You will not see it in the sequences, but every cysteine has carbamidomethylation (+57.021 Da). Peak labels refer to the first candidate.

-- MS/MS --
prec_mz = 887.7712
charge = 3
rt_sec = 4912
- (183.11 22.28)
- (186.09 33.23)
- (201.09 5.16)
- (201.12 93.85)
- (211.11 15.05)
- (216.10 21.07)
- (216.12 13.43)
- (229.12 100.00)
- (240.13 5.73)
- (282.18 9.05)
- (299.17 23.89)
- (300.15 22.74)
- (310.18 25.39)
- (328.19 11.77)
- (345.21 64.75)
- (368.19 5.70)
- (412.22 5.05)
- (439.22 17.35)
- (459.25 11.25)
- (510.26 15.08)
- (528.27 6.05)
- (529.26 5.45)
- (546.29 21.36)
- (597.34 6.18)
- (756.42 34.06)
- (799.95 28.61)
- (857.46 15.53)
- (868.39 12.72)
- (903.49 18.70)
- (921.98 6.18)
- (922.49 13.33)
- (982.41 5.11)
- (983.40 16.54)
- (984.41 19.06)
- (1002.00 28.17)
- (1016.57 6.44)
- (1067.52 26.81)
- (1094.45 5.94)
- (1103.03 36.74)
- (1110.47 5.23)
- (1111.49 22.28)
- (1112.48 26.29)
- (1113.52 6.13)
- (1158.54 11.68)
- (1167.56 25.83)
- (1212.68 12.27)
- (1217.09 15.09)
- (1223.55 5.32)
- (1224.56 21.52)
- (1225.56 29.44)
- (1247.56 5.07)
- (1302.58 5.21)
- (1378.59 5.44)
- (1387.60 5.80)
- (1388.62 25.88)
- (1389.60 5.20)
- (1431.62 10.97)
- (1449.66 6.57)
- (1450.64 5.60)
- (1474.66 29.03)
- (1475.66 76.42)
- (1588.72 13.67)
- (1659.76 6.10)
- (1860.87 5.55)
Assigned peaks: y3+ +PTK = 345.21, y4+ +N = 459.25, y5+ +S = 546.29, y7+ +PI = 756.42, y8+ +F = 903.49, y9+ +I = 1016.57, y11+ +PV = 1212.68, y14++ +TER = 799.95, y15++ +N[Deamidated] = 857.46, y16++ +E = 921.98, y17++ +C = 1002.00, y18++ +M = 1067.52, y19++ +A = 1103.03, y20++ +E = 1167.56, y21++ +V = 1217.09, b2+ +EV = 229.12, b3+ +V = 328.19, b5+ +EA = 528.27, y5-NH3+ = 529.26, y20-H2O++ = 1158.54, b2-H2O+ = 211.11, b3-H2O+ = 310.18, b4-H2O+ = 439.22, b5-H2O+ = 510.26, a2+ = 201.12, int(VEA) = 300.15, int(PISN) = 412.22, y16++ isotope = 922.49
Peptide call: EVVEAMCEN[Deamidated]TERPVIFPISNPTK (near certain, 98%)
Mods: deamidation on N9
Molecular formula: C115H185N29O39S2
Theoretical neutral mass: 2660.2826 Da
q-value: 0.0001
Precursor neutral mass: 2660.292 Da

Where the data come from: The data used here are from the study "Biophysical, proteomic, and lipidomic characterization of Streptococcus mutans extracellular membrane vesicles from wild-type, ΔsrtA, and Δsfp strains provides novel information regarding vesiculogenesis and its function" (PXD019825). The sample was obtained from Streptococcus mutans serotype C. Sample conditions: material: cytoplasmic membrane; medium: Terleckyj defined medium; genotype: srtA deletion. The digestion used trypsin. The experiment used Q Exactive HF as its mass spectrometer.